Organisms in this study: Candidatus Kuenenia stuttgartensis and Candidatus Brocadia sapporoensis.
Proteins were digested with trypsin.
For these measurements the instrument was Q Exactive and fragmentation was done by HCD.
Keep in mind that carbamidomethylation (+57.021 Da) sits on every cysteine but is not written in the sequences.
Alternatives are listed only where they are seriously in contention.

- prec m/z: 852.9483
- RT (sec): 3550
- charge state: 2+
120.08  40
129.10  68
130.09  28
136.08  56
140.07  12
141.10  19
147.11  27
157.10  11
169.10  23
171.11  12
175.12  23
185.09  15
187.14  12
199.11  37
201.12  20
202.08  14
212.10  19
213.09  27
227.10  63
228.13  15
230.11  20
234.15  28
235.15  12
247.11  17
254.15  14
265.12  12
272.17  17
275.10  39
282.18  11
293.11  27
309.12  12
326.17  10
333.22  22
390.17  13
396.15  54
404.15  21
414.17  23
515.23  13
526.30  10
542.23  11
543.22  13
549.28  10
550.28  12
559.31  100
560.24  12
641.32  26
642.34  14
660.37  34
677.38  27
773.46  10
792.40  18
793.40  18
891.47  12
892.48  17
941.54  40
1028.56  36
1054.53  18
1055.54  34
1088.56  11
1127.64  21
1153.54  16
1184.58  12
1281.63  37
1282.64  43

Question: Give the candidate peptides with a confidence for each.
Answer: QTNSFVSPAITPEVSK
Certainty: 0.99
Lower-ranked matches: none found

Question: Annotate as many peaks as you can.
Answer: 120.08 = F immonium, 129.10 = y1-H2O, 130.09 = y1-NH3, 147.11 = y1, 212.10 = b2-H2O, 213.09 = b2-NH3, 230.11 = b2, 234.15 = y2, 282.18 = PAI internal, 326.17 = PEV internal, 333.22 = y3, 414.17 = b4-NH3, 559.31 = y5, 560.24 = b5-H2O, 642.34 = y6-H2O, 660.37 = y6, 773.46 = y7, 941.54 = y9, 1028.56 = y10, 1127.64 = y11

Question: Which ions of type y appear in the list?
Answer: y1, y2, y3, y5, y6, y7, y9, y10 and y11.

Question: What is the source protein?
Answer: Uncharacterized protein (KSMBR1_3396, A0A2C9CJM0, Kuenenia stuttgartiensis), residues 102 to 117; the same sequence is also encoded elsewhere (other genes: 2).